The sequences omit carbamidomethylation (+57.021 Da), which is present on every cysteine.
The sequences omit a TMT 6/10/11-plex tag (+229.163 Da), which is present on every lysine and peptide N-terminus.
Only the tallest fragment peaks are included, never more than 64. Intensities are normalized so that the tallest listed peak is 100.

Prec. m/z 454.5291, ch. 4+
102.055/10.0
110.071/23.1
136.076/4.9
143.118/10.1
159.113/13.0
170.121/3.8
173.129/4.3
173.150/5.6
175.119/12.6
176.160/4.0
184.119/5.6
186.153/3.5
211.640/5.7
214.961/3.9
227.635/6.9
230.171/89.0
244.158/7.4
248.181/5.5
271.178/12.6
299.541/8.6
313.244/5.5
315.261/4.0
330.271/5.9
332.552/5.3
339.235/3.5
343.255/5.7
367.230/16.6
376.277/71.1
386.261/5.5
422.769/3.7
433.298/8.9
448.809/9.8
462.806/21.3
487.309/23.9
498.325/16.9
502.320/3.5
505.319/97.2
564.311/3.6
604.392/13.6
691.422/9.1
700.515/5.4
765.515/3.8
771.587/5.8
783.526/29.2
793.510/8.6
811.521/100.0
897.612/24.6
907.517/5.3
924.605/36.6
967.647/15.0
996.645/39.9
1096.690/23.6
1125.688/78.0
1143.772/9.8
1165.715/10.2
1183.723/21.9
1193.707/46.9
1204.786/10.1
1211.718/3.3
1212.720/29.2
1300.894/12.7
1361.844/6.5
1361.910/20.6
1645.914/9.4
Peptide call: HSKLAESVEK
Match confidence: very high
Calculated monoisotopic mass: 1814.0870 Da | Mass error: +0.1 ppm | Organism: Homo sapiens | Observed mass: 1814.087 Da | Order not fixed by the main ion series: none
Ions assigned: 102.055 = E immonium; 110.071 = H immonium; 184.119 = b1++; 227.635 = b2++; 230.171 = intact tag; 244.158 = y2-H2O++; 271.178 = b3+++; 332.552 = b5+++; 339.235 = a1; 367.230 = b1; 376.277 = y1; 462.806 = b4++; 487.309 = y2-H2O; 498.325 = b5++; 505.319 = y2; 604.392 = y3; 691.422 = y4; 783.526 = a3; 793.510 = b3-H2O; 811.521 = b3; 924.605 = b4; 1183.723 = a7; 1193.707 = b7-H2O; 1211.718 = b7; 1361.844 = y8

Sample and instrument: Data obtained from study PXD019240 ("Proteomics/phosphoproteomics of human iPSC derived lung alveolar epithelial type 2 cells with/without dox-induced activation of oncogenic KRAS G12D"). Source species: Homo sapiens. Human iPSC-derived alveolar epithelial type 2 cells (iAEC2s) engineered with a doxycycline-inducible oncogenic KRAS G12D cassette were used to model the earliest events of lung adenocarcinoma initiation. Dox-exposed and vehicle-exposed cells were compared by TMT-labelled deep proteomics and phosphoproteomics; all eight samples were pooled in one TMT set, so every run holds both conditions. Experimental condition: strain: iPSC line with NKX2-1 GFP and SFTPC tdTomato reporters; material: iPSC-derived alveolar epithelial type 2 cells; genotype: doxycycline-inducible KRAS G12D in AAVS1; extract: whole proteome; tmt mix: doxycycline vs vehicle. Protein digestion was performed with trypsin. Instrument = Q Exactive HF-X. Fragment m/z values are singly charged equivalents where a charge could be assigned, and as recorded otherwise.